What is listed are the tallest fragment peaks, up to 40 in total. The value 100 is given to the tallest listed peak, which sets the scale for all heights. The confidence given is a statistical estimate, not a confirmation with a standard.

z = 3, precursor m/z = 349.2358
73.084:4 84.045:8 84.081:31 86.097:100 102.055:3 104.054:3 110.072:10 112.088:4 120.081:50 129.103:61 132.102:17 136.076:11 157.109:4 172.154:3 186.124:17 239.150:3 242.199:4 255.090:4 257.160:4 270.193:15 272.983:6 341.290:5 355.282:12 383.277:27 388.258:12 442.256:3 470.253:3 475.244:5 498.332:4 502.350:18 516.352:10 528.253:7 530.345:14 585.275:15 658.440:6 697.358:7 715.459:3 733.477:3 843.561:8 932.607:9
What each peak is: 132.102 y1, 388.258 y4, 516.352 y5, 270.193 b2, 383.277 b3, 530.345 b4, 658.440 b5, 715.459 b6, 843.561 b7, 257.160 b4-NH3 2+, 242.199 a2, 355.282 a3, 502.350 a4, 186.124 internal KG, 84.081 immonium K-NH3, 86.097 immonium L/I, 112.088 immonium R-NH3, 120.081 immonium F
Rank 1: RLLFKGKAL (prob. 99%)
Modified residues: none
Calculated monoisotopic mass: 1044.6808 Da
Cleavages seen: 7 of 8
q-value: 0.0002
From protein: Ubiquitin-like protein 4A (UBL4A, P11441)
Measured neutral mass: 1044.686 Da
Residues whose order the peaks leave open: R1-L2

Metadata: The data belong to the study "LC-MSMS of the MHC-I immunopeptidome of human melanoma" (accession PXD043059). Species of origin: Homo sapiens. These are peptides measured without any protease digest. MS used: orbitrap.